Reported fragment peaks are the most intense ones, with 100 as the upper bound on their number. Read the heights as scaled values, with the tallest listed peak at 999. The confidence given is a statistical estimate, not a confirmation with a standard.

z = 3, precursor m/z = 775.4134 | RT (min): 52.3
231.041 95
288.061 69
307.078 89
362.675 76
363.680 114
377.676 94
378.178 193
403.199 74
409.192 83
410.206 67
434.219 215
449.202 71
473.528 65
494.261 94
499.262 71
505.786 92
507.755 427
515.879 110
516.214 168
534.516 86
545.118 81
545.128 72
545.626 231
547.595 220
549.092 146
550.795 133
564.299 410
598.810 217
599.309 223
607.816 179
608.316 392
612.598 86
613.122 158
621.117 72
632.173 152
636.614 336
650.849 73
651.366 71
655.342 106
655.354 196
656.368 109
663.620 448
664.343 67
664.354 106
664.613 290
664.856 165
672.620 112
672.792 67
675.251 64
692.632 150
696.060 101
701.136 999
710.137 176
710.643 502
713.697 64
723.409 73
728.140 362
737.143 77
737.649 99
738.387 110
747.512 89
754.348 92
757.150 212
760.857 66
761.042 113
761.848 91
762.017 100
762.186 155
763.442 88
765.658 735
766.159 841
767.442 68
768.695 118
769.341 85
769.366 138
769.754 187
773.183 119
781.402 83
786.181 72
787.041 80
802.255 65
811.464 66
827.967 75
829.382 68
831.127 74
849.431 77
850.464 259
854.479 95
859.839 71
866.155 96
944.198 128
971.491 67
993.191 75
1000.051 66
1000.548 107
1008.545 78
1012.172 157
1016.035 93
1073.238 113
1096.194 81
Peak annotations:
763.44  y7
850.46  y8
499.26  y9²⁺
854.48  y15²⁺
409.19  b3
754.35  b6
377.68  b6²⁺
434.22  b7²⁺
507.76  b8²⁺
564.30  b9²⁺
607.82  b10²⁺
664.35  b11²⁺
781.40  b13²⁺
1016.04  b18²⁺
849.43  b7-H2O
598.81  b10-H2O²⁺
599.31  b10-NH3²⁺
655.35  b11-H2O²⁺
769.75  parent-NH3³⁺
664.86  b11²⁺ isotope
Best candidate: RDHHAHLFLSIFSGILADFK - 0.99
Molecular formula: C109H162N30O27
Theoretical neutral mass: 2323.2226 Da
Mass error: -1.8 ppm
Intensity explained: 22%
Bonds covered: 11 of 19
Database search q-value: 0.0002

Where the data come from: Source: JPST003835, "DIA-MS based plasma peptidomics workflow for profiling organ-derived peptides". Organism of origin: Mus musculus. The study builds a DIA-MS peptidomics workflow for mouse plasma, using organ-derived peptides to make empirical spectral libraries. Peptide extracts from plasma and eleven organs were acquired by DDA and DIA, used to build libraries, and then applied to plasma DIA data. Experimental condition: material: kidney; extract: endogenous peptide extract. Prep note: protease digestion skipped. MS used: timsTOF HT.